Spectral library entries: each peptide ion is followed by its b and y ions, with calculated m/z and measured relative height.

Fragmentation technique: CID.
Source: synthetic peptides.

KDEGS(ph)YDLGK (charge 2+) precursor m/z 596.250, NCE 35
204.134 140 y2
244.129 130 b2
299.099 20 b5²⁺
317.218 999 y3
373.172 90 b3
380.631 10 b6²⁺
381.657 10 y6²⁺
430.193 40 b4
432.245 110 y4
438.145 80 b7²⁺
474.689 120 y8²⁺
494.687 50 b8²⁺
523.197 50 b9²⁺
532.203 140 y9²⁺
760.255 70 b6
762.307 70 y6
819.328 130 y7
875.282 539 b7
948.371 150 y8
988.366 130 b8
1045.387 100 b9
1063.398 340 y9

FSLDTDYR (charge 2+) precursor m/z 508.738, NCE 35
175.119 20 y1
235.108 310 b2
338.182 390 y2
348.192 20 b3
391.688 100 y6²⁺
435.204 20 y7²⁺
453.209 110 y3
463.219 180 b4
554.257 270 y4
564.266 40 b5
669.284 589 y5
679.293 220 b6
782.368 999 y6
842.357 10 b7
869.400 170 y7

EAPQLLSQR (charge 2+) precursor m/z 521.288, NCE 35
175.119 20 y1
303.178 50 y2
390.210 539 y3
421.248 999 y7²⁺
503.294 270 y4
539.282 20 b5
616.378 80 y5
652.366 70 b6
744.436 10 y6
841.489 60 y7
867.457 20 b8

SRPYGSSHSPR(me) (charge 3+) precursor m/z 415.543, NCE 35
189.135 90 y1
244.140 100 b2
255.643 440 y4²⁺
281.143 90 b5²⁺
286.187 290 y2
299.159 170 y5²⁺
324.659 90 b6²⁺
341.193 30 b3
342.675 70 y6²⁺
368.175 60 b7²⁺
371.186 100 y7²⁺
373.219 999 y3
436.704 310 b8²⁺
452.717 70 y8²⁺
480.220 310 b9²⁺
501.244 490 y9²⁺
504.257 60 b4
510.278 340 y4
528.747 70 b10²⁺
561.278 130 b5
579.294 40 y10²⁺
597.310 80 y5
648.310 170 b6
684.342 10 y6
735.342 290 b7
741.364 20 y7

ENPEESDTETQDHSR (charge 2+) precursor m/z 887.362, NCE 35
262.151 30 y2
399.210 150 y3
514.237 120 y4
544.734 10 y9²⁺
588.250 10 y10²⁺
599.231 40 b5
642.295 40 y5
652.771 30 y11²⁺
686.263 20 b6
717.292 10 y12²⁺
743.343 180 y6
756.790 150 b13²⁺
765.819 999 y13²⁺
800.306 20 b14²⁺
801.290 30 b7
822.840 70 y14²⁺
872.386 140 y7
973.433 300 y8
1031.380 70 b9
1088.460 130 y9
1132.428 40 b10
1175.492 420 y10
1304.535 130 y11
1375.513 30 b12
1433.578 20 y12
1512.572 30 b13
1530.630 40 y13
1599.604 20 b14

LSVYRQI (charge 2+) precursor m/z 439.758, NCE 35
132.102 20 y1
201.123 370 b2
260.160 20 y2
300.192 60 b3
339.700 390 y5²⁺
374.211 110 b6²⁺
383.216 50 y6²⁺
416.262 310 y3
463.255 40 b4
579.325 809 y4
619.356 50 b5
678.393 999 y5
747.415 160 b6
765.425 230 y6

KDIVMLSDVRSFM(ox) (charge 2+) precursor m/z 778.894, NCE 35
244.129 111 b2
313.122 44 y2
357.213 155 b3
385.679 89 y6²⁺
394.223 44 b7²⁺
400.154 67 y3
429.195 44 y7²⁺
451.736 44 b8²⁺
456.282 266 b4
485.737 67 y8²⁺
501.270 22 b9²⁺
551.257 111 y9²⁺
556.255 200 y4
579.321 89 b10²⁺
587.322 244 b5
600.791 266 y10²⁺
622.837 44 b11²⁺
655.323 999 y5
657.333 44 y11²⁺
696.371 511 b12²⁺
700.406 400 b6
714.847 666 y12²⁺
770.350 444 y6
787.438 44 b7
857.382 799 y7
902.465 577 b8
970.466 599 y8
1001.534 89 b9
1101.507 888 y9
1157.635 89 b10
1200.575 400 y10
1244.667 22 b11
1313.659 155 y11
1391.735 67 b12
1428.686 178 y12

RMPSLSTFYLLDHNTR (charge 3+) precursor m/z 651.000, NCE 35
264.138 90 y4²⁺
276.167 30 y2
288.149 20 b2
321.651 40 y5²⁺
378.193 90 y6²⁺
385.202 20 b3
387.202 20 b7²⁺
390.210 90 y3
434.735 60 y7²⁺
460.737 30 b8²⁺
472.234 40 b4
516.267 160 y8²⁺
527.268 270 y4
542.268 150 b9²⁺
585.318 130 b5
589.801 120 y9²⁺
598.810 100 b10²⁺
640.325 210 y10²⁺
642.295 999 y5
655.352 10 b11²⁺
672.350 40 b6
683.841 30 y11²⁺
712.866 40 b12²⁺
740.383 30 y12²⁺
755.379 549 y6
773.397 230 b7
781.395 90 b13²⁺
783.899 30 y13²⁺
832.426 90 y14²⁺
838.417 90 b14²⁺
868.464 250 y7
888.941 50 b15²⁺
897.946 50 y15²⁺
920.466 260 b8
1031.527 150 y8
1083.529 180 b9
1178.595 20 y9
1196.613 90 b10
1309.697 10 b11
1424.724 40 b12

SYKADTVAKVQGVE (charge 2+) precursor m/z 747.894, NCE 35
304.150 40 y3
365.708 10 y7²⁺
379.198 20 b3
415.243 20 y8²⁺
418.711 20 b8²⁺
432.209 120 y4
450.235 110 b4
465.766 20 y9²⁺
523.280 20 y10²⁺
531.277 70 y5
532.293 30 b10²⁺
558.798 50 y11²⁺
565.262 230 b5
596.322 180 b11²⁺
622.846 480 y12²⁺
624.833 100 b12²⁺
659.372 230 y6
666.309 140 b6
674.367 999 b13²⁺
704.378 120 y13²⁺
730.409 889 y7
765.378 230 b7
829.478 150 y8
836.415 190 b8
930.525 220 y9
964.510 120 b9
1045.552 280 y10
1063.578 170 b10
1116.589 250 y11
1191.637 80 b11
1244.684 10 y12
1248.658 20 b12
1347.727 30 b13

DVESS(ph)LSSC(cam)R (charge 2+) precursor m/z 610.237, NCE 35
175.119 30 y1
215.103 150 b2
311.652 30 y5²⁺
335.150 110 y2
344.145 160 b3
395.152 40 y6²⁺
422.182 360 y3
431.177 70 b4
503.189 390 y8²⁺
509.214 599 y4
552.723 999 y9²⁺
598.176 140 b5
622.298 100 y5
711.260 60 b6
789.296 130 y6
798.292 50 b7
876.328 240 y7
885.324 20 b8
1005.371 170 y8
1045.354 30 b9

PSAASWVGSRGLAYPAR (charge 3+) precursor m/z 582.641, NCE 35
185.092 30 b2
256.129 50 b3
327.166 60 b4
343.209 30 y3
414.198 30 b5
452.262 10 y8²⁺
495.778 20 y9²⁺
500.254 50 b10²⁺
506.272 50 y4
524.288 250 y10²⁺
528.765 30 b11²⁺
573.823 190 y11²⁺
577.309 70 y5
600.278 10 b6
620.825 50 b13²⁺
666.862 150 y12²⁺
699.346 20 b7
702.357 30 b14²⁺
710.378 559 y13²⁺
745.897 220 y14²⁺
747.415 50 y7
750.883 20 b15²⁺
756.367 20 b8
781.415 999 y15²⁺
786.402 20 b16²⁺
824.931 879 y16²⁺

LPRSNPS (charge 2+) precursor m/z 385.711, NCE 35
203.103 689 y2
211.144 40 b2
284.664 40 b5²⁺
317.146 10 y3
329.169 130 y6²⁺
333.190 320 b6²⁺
367.245 40 b3
404.178 30 y4
454.277 10 b4
560.279 70 y5
568.320 999 b5
657.331 250 y6

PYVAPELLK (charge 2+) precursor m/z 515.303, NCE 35
260.197 20 y2
261.123 470 b2
360.192 220 b3
373.281 30 y3
431.229 110 b4
599.376 280 y5
657.324 20 b6
670.413 519 y6
769.482 999 y7
770.408 400 b7
883.492 30 b8
932.545 140 y8

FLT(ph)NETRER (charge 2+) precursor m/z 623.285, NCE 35
175.119 40 y1
261.160 90 b2
281.159 50 y4²⁺
304.162 60 y2
345.680 30 y5²⁺
402.702 999 y6²⁺
442.174 180 b3
460.263 80 y3
471.708 100 b7²⁺
493.209 140 y7²⁺
536.229 80 b8²⁺
549.751 90 y8²⁺
561.310 230 y4
685.259 100 b5
690.353 80 y5
786.307 30 b6
804.396 270 y6
942.408 50 b7
985.410 60 y7
1071.451 150 b8
1098.494 50 y8